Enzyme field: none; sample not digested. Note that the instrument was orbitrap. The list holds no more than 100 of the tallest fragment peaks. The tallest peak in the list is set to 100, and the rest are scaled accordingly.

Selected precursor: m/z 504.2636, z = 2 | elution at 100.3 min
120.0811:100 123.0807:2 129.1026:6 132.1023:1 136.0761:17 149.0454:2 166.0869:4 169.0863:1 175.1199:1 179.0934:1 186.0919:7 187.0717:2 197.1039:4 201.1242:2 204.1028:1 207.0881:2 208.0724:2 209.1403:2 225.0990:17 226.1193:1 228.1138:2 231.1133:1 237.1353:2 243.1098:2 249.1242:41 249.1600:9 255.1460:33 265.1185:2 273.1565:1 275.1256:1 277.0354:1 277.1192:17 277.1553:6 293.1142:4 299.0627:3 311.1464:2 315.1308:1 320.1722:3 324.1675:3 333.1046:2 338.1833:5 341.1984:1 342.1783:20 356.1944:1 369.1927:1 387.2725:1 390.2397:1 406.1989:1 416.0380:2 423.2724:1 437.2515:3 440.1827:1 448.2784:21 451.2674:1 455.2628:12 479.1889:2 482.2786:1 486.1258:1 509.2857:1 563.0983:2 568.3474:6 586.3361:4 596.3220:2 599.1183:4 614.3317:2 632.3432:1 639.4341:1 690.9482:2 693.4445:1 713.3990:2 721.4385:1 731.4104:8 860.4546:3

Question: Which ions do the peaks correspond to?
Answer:
mz,ion
255.1460,y2
342.1783,y3
455.2628,y4
568.3474,y5
731.4104,y6
860.4546,y7
277.1192,b2
440.1827,b3
237.1353,y2-18
324.1675,y3-18
437.2515,y4-18
713.3990,y6-18
249.1242,a2
197.1039,internal-SH-28
201.1242,internal-LS
207.0881,internal-SH-18
225.0990,internal-SH
249.1600,internal-YI-28
265.1185,internal-EY-28
277.1553,internal-YI
293.1142,internal-EY
320.1722,internal-LSH-18
338.1833,internal-LSH
390.2397,internal-YIL
406.1989,internal-EYI
451.2674,internal-ILSH
120.0811,Imm-F
136.0761,Imm-Y

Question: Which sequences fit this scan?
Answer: FEYILSHV
How sure: confident, 99%

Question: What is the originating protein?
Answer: Dolichyl pyrophosphate Glc1Man9GlcNAc2 alpha-1,3-glucosyltransferase (ALG8, Q9BVK2), residues 74 to 81.

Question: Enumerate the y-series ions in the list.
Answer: y2, y3, y4, y5, y6 and y7.

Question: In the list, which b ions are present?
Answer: b2 and b3.